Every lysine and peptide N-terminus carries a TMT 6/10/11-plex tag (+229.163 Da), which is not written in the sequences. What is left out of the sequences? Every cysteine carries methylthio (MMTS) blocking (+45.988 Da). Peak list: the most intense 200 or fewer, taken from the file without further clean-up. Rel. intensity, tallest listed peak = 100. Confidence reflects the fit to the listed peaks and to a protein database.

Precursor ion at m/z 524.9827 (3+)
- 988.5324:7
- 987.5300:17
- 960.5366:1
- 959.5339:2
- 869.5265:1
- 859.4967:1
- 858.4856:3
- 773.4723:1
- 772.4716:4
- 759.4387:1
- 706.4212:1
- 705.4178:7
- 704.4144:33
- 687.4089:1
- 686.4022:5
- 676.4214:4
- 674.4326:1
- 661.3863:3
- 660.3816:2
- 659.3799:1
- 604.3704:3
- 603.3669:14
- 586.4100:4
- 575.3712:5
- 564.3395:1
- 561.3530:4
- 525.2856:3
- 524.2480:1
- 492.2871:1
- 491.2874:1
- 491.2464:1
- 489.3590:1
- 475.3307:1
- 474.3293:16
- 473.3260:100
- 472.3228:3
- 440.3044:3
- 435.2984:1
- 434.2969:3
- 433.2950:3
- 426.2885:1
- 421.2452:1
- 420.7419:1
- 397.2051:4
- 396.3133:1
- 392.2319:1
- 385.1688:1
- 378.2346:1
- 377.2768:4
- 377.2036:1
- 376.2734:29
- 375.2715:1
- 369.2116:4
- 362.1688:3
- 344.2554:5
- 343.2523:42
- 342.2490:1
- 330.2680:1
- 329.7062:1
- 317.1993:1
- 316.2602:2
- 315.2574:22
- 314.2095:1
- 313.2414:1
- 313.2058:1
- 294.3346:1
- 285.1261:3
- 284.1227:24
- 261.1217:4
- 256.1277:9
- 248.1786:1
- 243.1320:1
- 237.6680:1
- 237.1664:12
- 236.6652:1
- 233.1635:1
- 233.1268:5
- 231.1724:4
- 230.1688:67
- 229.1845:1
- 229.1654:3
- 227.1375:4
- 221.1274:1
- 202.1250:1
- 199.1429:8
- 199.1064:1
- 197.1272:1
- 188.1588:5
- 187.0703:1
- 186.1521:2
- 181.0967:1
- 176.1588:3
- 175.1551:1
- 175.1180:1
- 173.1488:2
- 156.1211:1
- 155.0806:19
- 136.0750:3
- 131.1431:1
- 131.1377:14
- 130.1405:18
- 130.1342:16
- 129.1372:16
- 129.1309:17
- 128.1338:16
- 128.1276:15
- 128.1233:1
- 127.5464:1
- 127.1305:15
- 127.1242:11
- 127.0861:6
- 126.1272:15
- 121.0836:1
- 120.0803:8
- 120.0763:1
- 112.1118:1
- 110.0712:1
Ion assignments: y1+ +K 376.2734; y2+ +P 473.3260; y2++ 237.1664; y3+ +I 586.4100; y5+ +GE 772.4716; y6+ +P 869.5265; b1+ +I 343.2523; b2+ +P 440.3044; b3+ +Y 603.3669; b4+ +T 704.4144; b6+ +PG 858.4856; b7+ +E 987.5300; b4-H2O+ 686.4022; a1+ 315.2574; a3+ 575.3712; a4+ 676.4214; a7+ 959.5339; internal PG-CO 127.0861; internal PG 155.0806; internal TP-H2O 181.0967; internal GE 187.0703; internal TP 199.1064; internal PY-CO 233.1268; internal EI 243.1320; internal TPG 256.1277; internal PY 261.1217; internal PGE 284.1227; internal PYT 362.1688; internal TPGE 385.1688; internal PGEI 397.2051; imm(Y) 136.0750; intact tag 230.1688; reporter 126.1272; reporter 127.1242; reporter 127.1305; reporter 128.1233; reporter 128.1276; reporter 128.1338; reporter 129.1309; reporter 129.1372; reporter 130.1342; reporter 130.1405; reporter 131.1377; reporter 131.1431; intact tag iso1 231.1724; y2++ iso1 237.6680; internal PGE iso1 285.1261; a1+ iso1 316.2602; b1+ iso1 344.2554; y1+ iso1 377.2768; y2+ iso1 474.3293; y2+ iso2 475.3307; b3+ iso1 604.3704; b4-H2O+ iso1 687.4089; b4+ iso1 705.4178; b4+ iso2 706.4212; y5+ iso1 773.4723; b6+ iso1 859.4967; a7+ iso1 960.5366; b7+ iso1 988.5324
Best match: IPYTPGEIPK
Match probability: 0.99
Close rivals: -
Calculated monoisotopic mass: 1571.9329 Da
Error: -4.2 ppm
Backbone bonds with an ion: 9 of 9
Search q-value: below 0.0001

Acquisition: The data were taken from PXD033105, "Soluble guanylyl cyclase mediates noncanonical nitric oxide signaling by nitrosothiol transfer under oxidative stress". Species in the dataset: Mus musculus and Rattus norvegicus. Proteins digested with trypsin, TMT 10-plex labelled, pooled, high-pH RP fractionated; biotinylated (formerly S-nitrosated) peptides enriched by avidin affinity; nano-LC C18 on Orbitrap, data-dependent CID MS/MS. Digestion protease: trypsin. Mass spectrometer: Q Exactive HF.